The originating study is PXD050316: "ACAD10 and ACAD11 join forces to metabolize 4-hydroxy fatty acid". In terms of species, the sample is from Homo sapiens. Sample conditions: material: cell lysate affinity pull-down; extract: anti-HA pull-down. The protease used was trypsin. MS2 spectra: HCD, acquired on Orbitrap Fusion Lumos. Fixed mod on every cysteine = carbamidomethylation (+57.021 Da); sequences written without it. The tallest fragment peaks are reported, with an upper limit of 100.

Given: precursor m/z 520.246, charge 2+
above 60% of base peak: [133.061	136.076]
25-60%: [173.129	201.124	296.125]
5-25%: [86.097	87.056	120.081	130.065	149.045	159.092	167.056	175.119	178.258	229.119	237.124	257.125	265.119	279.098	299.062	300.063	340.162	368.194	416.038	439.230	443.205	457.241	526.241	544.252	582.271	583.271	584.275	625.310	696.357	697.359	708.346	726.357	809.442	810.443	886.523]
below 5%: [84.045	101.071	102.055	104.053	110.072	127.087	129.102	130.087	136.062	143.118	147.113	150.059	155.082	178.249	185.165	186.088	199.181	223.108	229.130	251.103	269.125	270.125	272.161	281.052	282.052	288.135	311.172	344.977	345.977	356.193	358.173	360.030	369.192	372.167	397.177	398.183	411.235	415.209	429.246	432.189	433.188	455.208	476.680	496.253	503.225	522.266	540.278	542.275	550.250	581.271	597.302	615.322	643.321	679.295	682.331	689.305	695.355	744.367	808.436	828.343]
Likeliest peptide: TVAGGAWTYN (confidence 99%)
Chemical formula: C47H66N12O15
Calculated monoisotopic mass: 1038.4771 Da
Cleavages seen: 6 of 9
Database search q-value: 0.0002
Neutral mass: 1038.477 Da
Ions assigned: {"immonium N": 87.056, "y1": 133.061, "immonium Y": 136.076, "immonium W": 159.092, "a2": 173.129, "int(AGG)": 186.088, "b2": 201.124, "int(TY-CO)": 237.124, "int(AGGA)": 257.125, "int(TY)": 265.119, "int(WT-H2O)": 270.125, "b3": 272.161, "y2-NH3": 279.098, "int(WT)": 288.135, "y2": 296.125, "b4-H2O": 311.172, "b5-H2O": 368.194, "int(GGAW)": 372.167, "y3": 397.177, "a6": 429.246, "b6-H2O": 439.230, "b6": 457.241, "a7": 615.322, "b7-H2O": 625.310, "b7": 643.321, "b8-H2O": 726.357, "b8": 744.367}